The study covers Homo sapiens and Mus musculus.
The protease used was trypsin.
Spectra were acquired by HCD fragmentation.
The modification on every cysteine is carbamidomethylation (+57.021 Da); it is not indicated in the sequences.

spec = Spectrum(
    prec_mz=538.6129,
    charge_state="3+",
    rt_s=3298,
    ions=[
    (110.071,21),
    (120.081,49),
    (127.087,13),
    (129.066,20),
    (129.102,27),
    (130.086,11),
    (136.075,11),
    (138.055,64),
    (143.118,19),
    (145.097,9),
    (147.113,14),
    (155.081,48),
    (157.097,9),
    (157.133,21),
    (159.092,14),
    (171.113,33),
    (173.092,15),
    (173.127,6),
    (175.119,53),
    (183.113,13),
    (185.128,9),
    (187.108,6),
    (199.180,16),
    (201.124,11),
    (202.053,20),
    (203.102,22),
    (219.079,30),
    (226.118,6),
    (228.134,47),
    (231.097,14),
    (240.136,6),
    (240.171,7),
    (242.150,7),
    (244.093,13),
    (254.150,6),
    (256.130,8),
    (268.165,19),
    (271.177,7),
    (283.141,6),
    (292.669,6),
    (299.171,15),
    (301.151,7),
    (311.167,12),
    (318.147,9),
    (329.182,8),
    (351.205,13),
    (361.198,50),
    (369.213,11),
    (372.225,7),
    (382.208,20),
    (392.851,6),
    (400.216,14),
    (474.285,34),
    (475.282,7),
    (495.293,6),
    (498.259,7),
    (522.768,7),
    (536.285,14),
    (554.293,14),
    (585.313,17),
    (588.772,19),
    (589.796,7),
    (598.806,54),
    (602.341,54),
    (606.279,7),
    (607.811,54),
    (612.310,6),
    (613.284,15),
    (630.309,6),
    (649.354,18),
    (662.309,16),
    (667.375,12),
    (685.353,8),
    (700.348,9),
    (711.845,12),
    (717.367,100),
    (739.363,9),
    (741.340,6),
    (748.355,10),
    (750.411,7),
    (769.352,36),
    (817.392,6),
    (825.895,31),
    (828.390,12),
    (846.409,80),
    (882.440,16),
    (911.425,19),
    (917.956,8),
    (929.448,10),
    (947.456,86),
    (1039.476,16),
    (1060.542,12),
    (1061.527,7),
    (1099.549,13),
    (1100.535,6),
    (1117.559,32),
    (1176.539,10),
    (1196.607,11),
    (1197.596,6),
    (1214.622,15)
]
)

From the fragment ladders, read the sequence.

The precursor sits at m/z 538.6129 with charge 3+, so the neutral mass is 1612.817 Da.

y series, read from the C-terminus, beginning at water plus a proton (19.018):
y1 175.119: +156.101 = R
y2 361.198: +186.079 = W
y3 474.285: +113.087 = L/I
y4 602.341: +128.056 = Q
y5 717.367: +115.026 = D
y6 846.409: +129.042 = E
y7 947.456: +101.047 = T
y8 1060.542: +113.086 = L/I
y9 1117.559: +57.017 = G
y10 1214.622: +97.063 = P
Last y ion to MH+: 399.20 = unidentified residues

Here is the b series, read from the N-terminus and starting from a proton (1.007):
b? 129.066: +128.059 = tentatively Q, or A + G, order unknown
b? 228.134: +99.068 = V
b? 299.171: +71.037 = A
b? 400.216: +101.045 = T
b? 554.293: +154.077 = tentatively G + P, order unknown
b? 667.375: +113.082 = L/I

Partial sequence: [128.059 Da]VATPGLTEDQLWR. Any L could be I.

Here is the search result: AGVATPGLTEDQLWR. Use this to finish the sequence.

128.059: AG, 128.059 by calculation
Calculated mass 1612.821 Da; observed 1612.817 Da.

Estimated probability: 99%
Assignments:
717.367	y5
947.456	y7
846.409	y6
598.806	y10-H2O^2
607.811	y10^2
602.341	y4
175.119	y1
361.198	y2
155.081	internal PG
228.134	b3
474.285	y3
171.113	internal VA
1117.559	y9
129.102	internal GV-CO
203.102	internal TE-CO
382.208	b5-H2O
129.066	b2
143.118	internal VA-CO
268.165	internal PGL
585.313	y4-NH3
173.092	internal AT
299.171	b4
613.284	internal PGLTED
1214.622	y10
554.293	b7
159.092	W immonium
231.097	internal TE
400.216	b5
536.285	b7-H2O
244.093	internal DQ
1099.549	y9-H2O
127.087	internal PG-CO
1060.542	y8
667.375	b8
369.213	internal VATP
1196.607	y10-H2O
929.448	y7-H2O
145.097	internal AT-CO
157.097	internal GV
329.182	internal GVAT
256.130	internal TPG
271.177	a4
750.411	b9-H2O
498.259	internal PGLTE
372.225	a5
242.150	internal QL
1197.596	y10-NH3
1100.535	y9-NH3